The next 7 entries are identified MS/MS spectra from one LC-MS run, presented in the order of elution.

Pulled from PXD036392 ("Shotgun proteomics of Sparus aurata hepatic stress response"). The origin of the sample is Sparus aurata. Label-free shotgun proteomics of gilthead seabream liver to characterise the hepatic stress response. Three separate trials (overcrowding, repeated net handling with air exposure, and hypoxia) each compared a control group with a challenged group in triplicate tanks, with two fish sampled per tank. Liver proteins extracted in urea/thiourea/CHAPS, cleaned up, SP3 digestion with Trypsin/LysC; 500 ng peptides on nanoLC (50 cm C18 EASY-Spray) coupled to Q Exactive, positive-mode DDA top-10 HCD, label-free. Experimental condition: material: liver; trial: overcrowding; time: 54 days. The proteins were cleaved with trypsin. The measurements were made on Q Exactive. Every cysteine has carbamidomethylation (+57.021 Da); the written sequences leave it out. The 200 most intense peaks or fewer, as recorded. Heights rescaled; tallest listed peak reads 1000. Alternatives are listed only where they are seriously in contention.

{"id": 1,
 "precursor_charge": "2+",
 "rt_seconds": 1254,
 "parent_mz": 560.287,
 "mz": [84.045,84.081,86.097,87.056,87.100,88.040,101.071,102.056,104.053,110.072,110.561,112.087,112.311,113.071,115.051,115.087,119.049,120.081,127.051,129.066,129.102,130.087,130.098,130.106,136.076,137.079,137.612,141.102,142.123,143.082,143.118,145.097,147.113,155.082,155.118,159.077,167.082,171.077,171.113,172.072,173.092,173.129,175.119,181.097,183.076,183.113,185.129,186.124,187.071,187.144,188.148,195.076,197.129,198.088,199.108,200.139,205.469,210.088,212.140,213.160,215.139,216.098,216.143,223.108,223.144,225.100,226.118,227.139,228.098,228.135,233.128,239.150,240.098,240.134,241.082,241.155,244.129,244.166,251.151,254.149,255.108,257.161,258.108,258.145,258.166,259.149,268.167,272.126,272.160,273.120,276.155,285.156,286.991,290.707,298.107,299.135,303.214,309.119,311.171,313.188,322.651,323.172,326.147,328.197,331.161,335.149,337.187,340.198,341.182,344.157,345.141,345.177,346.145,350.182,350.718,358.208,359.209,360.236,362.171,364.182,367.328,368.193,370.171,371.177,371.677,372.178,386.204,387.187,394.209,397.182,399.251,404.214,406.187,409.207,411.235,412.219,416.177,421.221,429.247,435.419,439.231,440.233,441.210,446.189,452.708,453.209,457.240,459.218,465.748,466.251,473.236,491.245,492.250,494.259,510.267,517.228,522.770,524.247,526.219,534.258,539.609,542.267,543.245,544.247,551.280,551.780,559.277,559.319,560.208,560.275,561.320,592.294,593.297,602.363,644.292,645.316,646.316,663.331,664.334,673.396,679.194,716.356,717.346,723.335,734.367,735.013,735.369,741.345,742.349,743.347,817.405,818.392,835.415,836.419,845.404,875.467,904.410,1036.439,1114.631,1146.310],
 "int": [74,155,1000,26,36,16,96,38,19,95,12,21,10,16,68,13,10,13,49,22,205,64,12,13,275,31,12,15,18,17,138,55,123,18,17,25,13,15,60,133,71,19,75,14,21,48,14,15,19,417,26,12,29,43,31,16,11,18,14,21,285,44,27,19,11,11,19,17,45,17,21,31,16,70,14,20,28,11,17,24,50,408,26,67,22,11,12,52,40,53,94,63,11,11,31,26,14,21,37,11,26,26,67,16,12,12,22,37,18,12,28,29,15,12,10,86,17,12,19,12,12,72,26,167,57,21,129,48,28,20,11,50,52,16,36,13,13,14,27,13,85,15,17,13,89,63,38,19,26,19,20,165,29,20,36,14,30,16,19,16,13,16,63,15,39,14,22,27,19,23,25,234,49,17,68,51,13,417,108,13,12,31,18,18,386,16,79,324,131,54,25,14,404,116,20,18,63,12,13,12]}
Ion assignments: y1 +K (147.11); y2 +E (276.16); y3 +Q (404.21); y4 +S (491.25); y5 +T (592.29); y6 +A (663.33); y7 +A (734.37); y8 +T (835.42); b2 +GG (115.05); b3 +G (172.07); b4 +L (285.16); b5 +T (386.20); b6 +A (457.24); b9 +ATS (716.36); y1-18 (129.10); y1-17 (130.09); y2-18 (258.15); y3-17 (387.19); y4-18 (473.24); y6-18 (645.32); y7-17 (717.35); y8-18 (817.41); y8-17 (818.39); y8-18^2 (409.21); y9-18^2 (465.75); y10-18^2 (494.26); y11-18^2 (522.77); b5-18 (368.19); b6-18 (439.23); b7-18 (510.27); a2 (87.06); a4 (257.16); a5 (358.21); a6 (429.25); precursor-18^2 (551.28); internal-AA-28 (115.09); internal-AA (143.08); internal-GL-28 (143.12); internal-TA-28 (145.10); internal-TA-18 (155.08); internal-GL (171.11); internal-TA (173.09); internal-LT-28 (187.14); internal-LT-18 (197.13); internal-SQ-18 (198.09); internal-LT (215.14); internal-SQ (216.10); internal-TAA-18 (226.12); internal-GGL (228.14); internal-QE-18 (240.10); internal-TAA (244.13); internal-GLT-18 (254.15); internal-QE (258.11); internal-GLT (272.16); internal-AATS (331.16); internal-SQE (345.14); internal-TAAT (345.18); internal-TSQE (446.19); imm E-18 (84.05); imm K-17 (84.08); imm L/I (86.10); imm Q (101.07); imm E (102.06); imm L/I M+1 (87.10); y1-18 M+1 (130.11); internal-LT-28 M+1 (188.15); internal-LT M+1 (216.14); a4 M+1 (258.17); y2-18 M+1 (259.15); internal-SQE M+1 (346.15); a5 M+1 (359.21); b6-18 M+1 (440.23); y9-18^2 M+1 (466.25); y4 M+1 (492.25); precursor-18^2 M+1 (551.78); y5 M+1 (593.30); y6-18 M+1 (646.32); y6 M+1 (664.33); y7 M+1 (735.37); y8 M+1 (836.42)
Call: GGGLTAATSQEK [99%]

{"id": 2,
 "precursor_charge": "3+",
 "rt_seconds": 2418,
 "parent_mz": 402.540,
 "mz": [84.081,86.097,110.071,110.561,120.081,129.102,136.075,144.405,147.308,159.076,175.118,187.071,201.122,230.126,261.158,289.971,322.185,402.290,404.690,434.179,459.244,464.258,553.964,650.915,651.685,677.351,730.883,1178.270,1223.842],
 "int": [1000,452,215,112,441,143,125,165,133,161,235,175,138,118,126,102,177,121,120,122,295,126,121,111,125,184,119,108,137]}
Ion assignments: y1 +R (175.12); y2 +F (322.19); y3 +H (459.24); y3^2 (230.13); y5 +FA (677.35); imm K-17 (84.08); imm H (110.07); imm F (120.08)
Call: KGEVDFAHFR [90%]

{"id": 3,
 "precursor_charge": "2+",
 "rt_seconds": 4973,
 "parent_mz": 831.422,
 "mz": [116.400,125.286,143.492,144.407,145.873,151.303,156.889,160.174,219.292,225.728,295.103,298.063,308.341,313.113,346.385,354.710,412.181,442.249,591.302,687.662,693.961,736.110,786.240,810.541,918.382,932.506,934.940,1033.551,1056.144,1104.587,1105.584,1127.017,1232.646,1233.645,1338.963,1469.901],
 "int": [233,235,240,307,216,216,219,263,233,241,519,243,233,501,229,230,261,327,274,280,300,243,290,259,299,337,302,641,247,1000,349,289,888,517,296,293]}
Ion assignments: y8 (932.51); y9 +T (1033.55); y10 +A (1104.59); y11 +Q (1232.65); b3-18 (313.11); b4-18 (412.18); y10 M+1 (1105.58); y11 M+1 (1233.65)
Call: ENSVQATELVSLESR [90%]

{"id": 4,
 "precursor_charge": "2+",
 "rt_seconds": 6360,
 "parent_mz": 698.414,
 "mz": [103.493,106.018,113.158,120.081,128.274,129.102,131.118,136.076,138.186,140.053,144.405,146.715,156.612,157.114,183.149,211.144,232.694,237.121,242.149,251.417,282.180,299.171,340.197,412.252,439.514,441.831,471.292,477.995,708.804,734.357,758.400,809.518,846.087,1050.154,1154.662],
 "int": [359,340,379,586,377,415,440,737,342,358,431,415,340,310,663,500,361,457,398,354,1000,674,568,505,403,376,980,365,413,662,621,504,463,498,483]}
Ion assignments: y4 (471.29); y7 +TDA (758.40); y11 (1154.66); b2 +LQ (242.15); b3 +G (299.17); b4 +L (412.25); internal-PNK (340.20)
Call: LQGLLLTDAPNKL [90%]

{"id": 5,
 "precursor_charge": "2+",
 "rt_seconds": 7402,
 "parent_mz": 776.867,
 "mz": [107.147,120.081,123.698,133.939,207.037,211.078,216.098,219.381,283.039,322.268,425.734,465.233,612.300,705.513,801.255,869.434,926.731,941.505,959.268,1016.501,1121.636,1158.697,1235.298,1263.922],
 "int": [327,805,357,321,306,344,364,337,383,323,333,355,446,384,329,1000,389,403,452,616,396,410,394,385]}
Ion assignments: y5 (465.23); y6 +F (612.30); y9 +GSL (869.43); y10 +F (1016.50); imm F (120.08)
Call: SSQSFFGSLFGSSSK [90%]

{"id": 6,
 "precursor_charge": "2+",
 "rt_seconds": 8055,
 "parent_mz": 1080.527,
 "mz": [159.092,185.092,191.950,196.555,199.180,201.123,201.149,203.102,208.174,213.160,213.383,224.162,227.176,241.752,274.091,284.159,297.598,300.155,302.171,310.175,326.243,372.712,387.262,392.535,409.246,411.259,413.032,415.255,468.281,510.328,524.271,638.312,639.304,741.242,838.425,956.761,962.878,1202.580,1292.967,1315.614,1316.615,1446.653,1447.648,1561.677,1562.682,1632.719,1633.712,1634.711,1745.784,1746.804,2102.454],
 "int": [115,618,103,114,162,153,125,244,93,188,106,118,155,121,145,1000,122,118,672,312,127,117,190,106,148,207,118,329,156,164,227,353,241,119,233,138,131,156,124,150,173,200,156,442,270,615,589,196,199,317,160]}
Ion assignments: y2 +YK (310.18); y3 +V (409.25); y4 +D (524.27); y5 +N (638.31); y7 +TV (838.43); y11 (1315.61); y12 +M (1446.65); y13 +D (1561.68); y14 +A (1632.72); b2 +TT (203.10); b3 +V (302.17); b4 +L (415.26); b2-18 (185.09); b3-18 (284.16); b5-18 (510.33); a4 (387.26); internal-LL-28 (199.18); internal-TV (201.12); internal-VL (213.16); internal-LL (227.18); internal-LAD (300.16); internal-VLL (326.24); y11 M+1 (1316.62); y12 M+1 (1447.65); y13 M+1 (1562.68); y14 M+1 (1633.71); y14 M+2 (1634.71)
Call: TTVLLADMNDFTTVNDVYK [99%]

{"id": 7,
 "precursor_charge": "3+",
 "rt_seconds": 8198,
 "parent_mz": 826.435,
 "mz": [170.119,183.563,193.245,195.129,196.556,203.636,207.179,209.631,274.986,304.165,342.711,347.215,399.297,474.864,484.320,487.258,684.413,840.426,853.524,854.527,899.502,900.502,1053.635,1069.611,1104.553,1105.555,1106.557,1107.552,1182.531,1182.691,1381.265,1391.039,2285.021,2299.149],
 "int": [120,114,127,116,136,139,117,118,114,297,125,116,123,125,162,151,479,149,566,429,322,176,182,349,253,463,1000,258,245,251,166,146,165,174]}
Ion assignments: y6 (684.41); y6^2 (342.71); y8 +TN (899.50); y10 +GI (1069.61); y11 +L (1182.69); b10 (1182.53); b15^2 (840.43); y8 M+1 (900.50)
Call: DEGWLAEHMLILGITNPQGVKR [90%]